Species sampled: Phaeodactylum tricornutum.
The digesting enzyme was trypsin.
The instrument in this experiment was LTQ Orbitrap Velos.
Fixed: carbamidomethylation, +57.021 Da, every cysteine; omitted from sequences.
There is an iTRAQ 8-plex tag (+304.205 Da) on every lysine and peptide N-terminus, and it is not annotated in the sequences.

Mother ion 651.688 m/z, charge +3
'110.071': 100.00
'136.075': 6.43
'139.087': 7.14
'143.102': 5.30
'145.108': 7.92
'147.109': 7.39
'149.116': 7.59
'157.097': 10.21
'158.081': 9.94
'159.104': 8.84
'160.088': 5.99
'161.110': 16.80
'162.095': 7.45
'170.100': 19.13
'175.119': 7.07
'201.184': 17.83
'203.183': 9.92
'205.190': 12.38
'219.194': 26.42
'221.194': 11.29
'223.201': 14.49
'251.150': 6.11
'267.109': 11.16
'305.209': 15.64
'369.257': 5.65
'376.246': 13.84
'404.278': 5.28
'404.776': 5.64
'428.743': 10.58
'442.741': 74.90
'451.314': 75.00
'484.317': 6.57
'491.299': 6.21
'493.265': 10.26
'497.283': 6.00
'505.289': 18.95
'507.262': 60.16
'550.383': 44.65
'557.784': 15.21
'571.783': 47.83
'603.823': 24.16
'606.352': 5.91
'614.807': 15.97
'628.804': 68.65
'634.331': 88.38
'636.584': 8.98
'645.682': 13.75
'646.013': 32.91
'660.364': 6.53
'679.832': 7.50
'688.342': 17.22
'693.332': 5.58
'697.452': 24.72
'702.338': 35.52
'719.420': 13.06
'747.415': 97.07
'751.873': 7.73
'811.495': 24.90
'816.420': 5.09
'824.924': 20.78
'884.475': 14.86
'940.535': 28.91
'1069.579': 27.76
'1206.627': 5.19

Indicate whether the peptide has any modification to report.
No, there is none to report.

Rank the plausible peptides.
AEEIHEENFVK
Probability correct: 0.99

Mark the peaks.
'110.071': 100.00 imm H
'136.075': 6.43 ?
'139.087': 7.14 ?
'143.102': 5.30 ?
'145.108': 7.92 ?
'147.109': 7.39 ?
'149.116': 7.59 ?
'157.097': 10.21 ?
'158.081': 9.94 ?
'159.104': 8.84 ?
'160.088': 5.99 ?
'161.110': 16.80 ?
'162.095': 7.45 ?
'170.100': 19.13 ?
'175.119': 7.07 ?
'201.184': 17.83 ?
'203.183': 9.92 ?
'205.190': 12.38 ?
'219.194': 26.42 ?
'221.194': 11.29 ?
'223.201': 14.49 ?
'251.150': 6.11 IH internal
'267.109': 11.16 HE internal
'305.209': 15.64 cleaved tag
'369.257': 5.65 ?
'376.246': 13.84 b1
'404.278': 5.28 ?
'404.776': 5.64 ?
'428.743': 10.58 ?
'442.741': 74.90 b5++
'451.314': 75.00 y1
'484.317': 6.57 ?
'491.299': 6.21 ?
'493.265': 10.26 ?
'497.283': 6.00 ?
'505.289': 18.95 b2
'507.262': 60.16 b6++
'550.383': 44.65 y2
'557.784': 15.21 ?
'571.783': 47.83 b7++
'603.823': 24.16 y7++
'606.352': 5.91 ?
'614.807': 15.97 ?
'628.804': 68.65 b8++
'634.331': 88.38 b3
'636.584': 8.98 ?
'645.682': 13.75 prec-H2O+++
'646.013': 32.91 prec-NH3+++
'660.364': 6.53 y8++
'679.832': 7.50 ?
'688.342': 17.22 ?
'693.332': 5.58 b9-H2O++
'697.452': 24.72 y3
'702.338': 35.52 b9++
'719.420': 13.06 a4
'747.415': 97.07 b4
'751.873': 7.73 b10++
'811.495': 24.90 y4
'816.420': 5.09 ?
'824.924': 20.78 ?
'884.475': 14.86 b5
'940.535': 28.91 y5
'1069.579': 27.76 y6
'1206.627': 5.19 y7

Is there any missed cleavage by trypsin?
Zero.

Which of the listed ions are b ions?
b1, b2, b3, b4, b5, b6, b7, b8, b9 and b10.

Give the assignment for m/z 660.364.
For m/z 660.364, the assignment is y8++: the last 8 residues (IHEENFVK), charge 2+.